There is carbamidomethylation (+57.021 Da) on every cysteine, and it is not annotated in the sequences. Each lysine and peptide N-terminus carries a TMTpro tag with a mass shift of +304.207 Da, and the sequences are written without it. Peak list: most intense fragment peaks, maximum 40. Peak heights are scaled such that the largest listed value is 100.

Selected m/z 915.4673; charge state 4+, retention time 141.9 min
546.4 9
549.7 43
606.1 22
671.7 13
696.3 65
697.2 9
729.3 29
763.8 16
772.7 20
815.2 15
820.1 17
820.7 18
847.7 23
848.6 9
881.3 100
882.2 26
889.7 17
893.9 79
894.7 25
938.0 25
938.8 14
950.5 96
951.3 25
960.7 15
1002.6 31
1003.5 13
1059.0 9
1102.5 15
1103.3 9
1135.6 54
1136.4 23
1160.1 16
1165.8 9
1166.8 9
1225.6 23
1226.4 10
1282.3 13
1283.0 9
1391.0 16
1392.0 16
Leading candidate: LAQDDLHIMDSLELPTGDPQYLTELAHYR
Estimated confidence: 99%
Molecular formula: C156[13C]7H253N39[15N]2O52S; Calculated mass: 3657.8310 Da; Share of listed intensity explained: 66%; Backbone bonds with an ion: 13 of 28; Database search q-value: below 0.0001; Protein match: Large ribosomal subunit protein uL4m (MRPL4, Q9BYD3); Residues: 182-210; Species: Homo sapiens; Observed mass: 3657.840 Da
Explained peaks: y4 (546.4), y7 (889.7), y9 (1165.8), y11 (1391.0), y11(2+) (696.3), y15(2+) (881.3), y18(2+) (1059.0), y19(2+) (1102.5), b5 (847.7), b6 (960.7), b7(2+) (549.7), b8(2+) (606.1), b9(2+) (671.7), b10(2+) (729.3), b11(2+) (772.7), b13(2+) (893.9), b14(2+) (950.5), b18(2+) (1135.6), b5 isotope (848.6), y11 isotope (1392.0)

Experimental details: The sample was obtained from Homo sapiens. Protease used: trypsin. Precursors were fragmented using CID. Fragment masses are of low resolution, good to about 0.5 m/z.